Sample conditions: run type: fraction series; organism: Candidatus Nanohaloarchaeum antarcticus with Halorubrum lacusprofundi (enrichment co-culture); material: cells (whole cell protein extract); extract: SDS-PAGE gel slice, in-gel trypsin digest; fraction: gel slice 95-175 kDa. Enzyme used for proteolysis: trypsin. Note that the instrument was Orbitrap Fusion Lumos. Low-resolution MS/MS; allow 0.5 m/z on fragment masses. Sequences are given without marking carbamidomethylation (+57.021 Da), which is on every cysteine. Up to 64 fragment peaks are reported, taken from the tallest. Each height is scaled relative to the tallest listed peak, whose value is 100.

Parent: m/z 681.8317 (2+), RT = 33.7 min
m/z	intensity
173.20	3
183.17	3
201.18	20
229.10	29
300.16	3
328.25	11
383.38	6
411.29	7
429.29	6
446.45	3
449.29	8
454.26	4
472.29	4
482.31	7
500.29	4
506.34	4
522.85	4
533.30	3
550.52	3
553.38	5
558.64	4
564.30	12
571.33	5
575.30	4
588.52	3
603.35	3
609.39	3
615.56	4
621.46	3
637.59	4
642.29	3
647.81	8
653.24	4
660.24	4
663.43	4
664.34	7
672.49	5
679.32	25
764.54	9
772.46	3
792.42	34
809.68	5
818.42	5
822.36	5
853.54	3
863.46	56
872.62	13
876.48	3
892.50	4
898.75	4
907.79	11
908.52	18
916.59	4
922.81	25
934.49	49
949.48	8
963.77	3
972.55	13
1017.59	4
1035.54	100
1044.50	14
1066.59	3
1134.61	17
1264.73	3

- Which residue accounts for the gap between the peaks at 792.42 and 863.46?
  The spacing comes out at 71.04. That corresponds to alanine (A), residue mass 71.04.

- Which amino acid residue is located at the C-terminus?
  K, that is, lysine.

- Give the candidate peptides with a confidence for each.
  DLVTAALDDCAAK
Confidence: very strong

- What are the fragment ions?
  a2 or y2-NH3 = 201.18, b2 = 229.10, a3 = 300.16, b3 = 328.25, b4-H2O = 411.29, b4 = 429.29, y4 = 449.29, a5 = 472.29, b5-H2O = 482.31, b5 = 500.29, b6-H2O = 553.38, y5 = 564.30, b6 = 571.33, y6 = 679.32, y7 = 792.42, y8 = 863.46, y9 = 934.49, y10-H2O = 1017.59, y10 = 1035.54, y11 = 1134.61

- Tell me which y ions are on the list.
  y4, y5, y6, y7, y8, y9, y10 and y11.

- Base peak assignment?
  Ion y10 is the peak at m/z 1035.54: the last 10 residues (TAALDDCAAK), charge 1+.

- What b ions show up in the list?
  b2, b3, b4, b5 and b6.

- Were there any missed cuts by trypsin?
  None present.